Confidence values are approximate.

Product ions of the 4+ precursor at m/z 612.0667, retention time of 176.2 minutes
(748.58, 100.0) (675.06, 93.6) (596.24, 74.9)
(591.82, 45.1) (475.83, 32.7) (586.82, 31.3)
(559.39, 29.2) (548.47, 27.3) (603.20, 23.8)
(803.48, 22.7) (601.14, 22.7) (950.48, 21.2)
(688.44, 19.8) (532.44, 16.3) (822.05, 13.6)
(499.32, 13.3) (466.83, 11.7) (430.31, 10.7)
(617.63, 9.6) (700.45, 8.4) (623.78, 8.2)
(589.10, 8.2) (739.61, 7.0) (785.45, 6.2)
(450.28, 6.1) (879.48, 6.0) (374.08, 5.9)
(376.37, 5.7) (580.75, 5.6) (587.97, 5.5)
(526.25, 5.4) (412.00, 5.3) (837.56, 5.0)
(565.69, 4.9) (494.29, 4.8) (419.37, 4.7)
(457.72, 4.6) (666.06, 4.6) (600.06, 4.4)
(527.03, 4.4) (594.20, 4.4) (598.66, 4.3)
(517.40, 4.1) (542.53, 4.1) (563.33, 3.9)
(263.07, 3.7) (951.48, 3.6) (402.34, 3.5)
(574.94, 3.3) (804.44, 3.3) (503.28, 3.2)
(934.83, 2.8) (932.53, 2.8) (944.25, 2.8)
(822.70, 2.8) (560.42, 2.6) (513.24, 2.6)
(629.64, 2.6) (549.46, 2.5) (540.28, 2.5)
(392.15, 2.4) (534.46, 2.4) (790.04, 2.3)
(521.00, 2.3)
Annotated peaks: 450.28 is y(3); 563.33 is y(4); 700.45 is y(5); 837.56 is y(6); 532.44 is y(8) 2+; 589.10 is y(9) 2+; 617.63 is y(10) 2+; 675.06 is y(11) 2+; 499.32 is y(12) 3+; 822.05 is y(13) 2+; 548.47 is y(13) 3+; 879.48 is y(14) 2+; 586.82 is y(14) 3+; 430.31 is b(2); 559.39 is b(3); 688.44 is b(4); 803.48 is b(5); 785.45 is b(5)-H2O; 475.83 is y(7) 2+ or b(6) 2+; 748.58 is y(12) 2+ or b(11) 2+; 950.48 is b(6) or y(7); 560.42 is b(3) iso1; 804.44 is b(5) iso1
Match: [TMT6plex]-SLEEDM[Oxidation]FDGLILHHLFQR, confident, 99%
Elemental formula: C107[13C]4H170N27[15N]O32S | Error: +0.6 ppm | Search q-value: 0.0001 | Order not shown by the fragments: S1-L2, F16-R18

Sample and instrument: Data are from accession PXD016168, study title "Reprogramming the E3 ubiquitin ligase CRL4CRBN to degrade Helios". Source organism: Homo sapiens. The sample: run type: fraction series; strain: Jurkat; material: cells; health: T-cell acute lymphoblastic leukemia cell line; time: 4 hours; tmt channels: vehicle (DMSO) x3, ALV1 1 µM, ALV2 1 µM; fraction: 11. Digested with trypsin. Instrument and fragmentation method: Orbitrap Fusion Lumos, CID. Fragments were measured at unit resolution, so match them within 0.5 m/z.